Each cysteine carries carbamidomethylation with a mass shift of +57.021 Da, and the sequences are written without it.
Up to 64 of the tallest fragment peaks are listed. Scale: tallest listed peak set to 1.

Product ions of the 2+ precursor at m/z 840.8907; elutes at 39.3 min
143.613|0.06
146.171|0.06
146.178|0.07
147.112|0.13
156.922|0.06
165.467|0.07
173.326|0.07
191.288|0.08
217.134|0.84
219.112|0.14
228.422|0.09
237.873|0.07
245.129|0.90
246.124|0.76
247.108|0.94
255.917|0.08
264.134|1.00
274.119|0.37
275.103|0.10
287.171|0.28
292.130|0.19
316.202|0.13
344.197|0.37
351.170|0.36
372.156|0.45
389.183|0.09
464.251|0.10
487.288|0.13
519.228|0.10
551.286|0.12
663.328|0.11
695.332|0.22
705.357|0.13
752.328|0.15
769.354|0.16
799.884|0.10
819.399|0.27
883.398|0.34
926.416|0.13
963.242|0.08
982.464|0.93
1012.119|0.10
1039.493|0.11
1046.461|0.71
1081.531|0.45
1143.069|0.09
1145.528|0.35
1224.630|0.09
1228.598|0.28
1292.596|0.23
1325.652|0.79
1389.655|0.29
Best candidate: QYPFVYNW[Dioxidation]SIGM[Oxidation]K
Chance of being right: 0.90
Elemental formula: C79H109N17O22S | Calculated monoisotopic mass: 1679.7654 Da | Error: +0.9 ppm | Backbone bonds with an ion: 10 of 12 | Precursor neutral mass: 1679.767 Da
Identified fragments: y1+ = 147.11 | a2+ = 264.13 | b2-H2O+ = 274.12 | b2-NH3+ = 275.10 | y3-CH4SO+ = 287.17 | b2+ = 292.13 | internal-PFV = 344.20 | y3+ = 351.17 | b3-NH3+ = 372.16 | b3+ = 389.18 | y4+ = 464.25 | y5-CH4SO+ = 487.29 | b4-NH3+ = 519.23 | y5+ = 551.29 | y11-CH4SO++ = 663.33 | y11++ = 695.33 | y6-CH4SO+ = 705.36 | y6-NH3+ = 752.33 | y6+ = 769.35 | y7-CH4SO+ = 819.40 | y7+ = 883.40 | y8-CH4SO+ = 982.46 | y8+ = 1046.46 | y9-CH4SO+ = 1081.53 | y9+ = 1145.53 | y10-CH4SO+ = 1228.60 | y10+ = 1292.60 | y11-CH4SO+ = 1325.65 | y11+ = 1389.66

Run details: Sample from Flavobacterium johnsoniae UW101. The digesting enzyme was trypsin. The mass spectrometer was Orbitrap Fusion Lumos.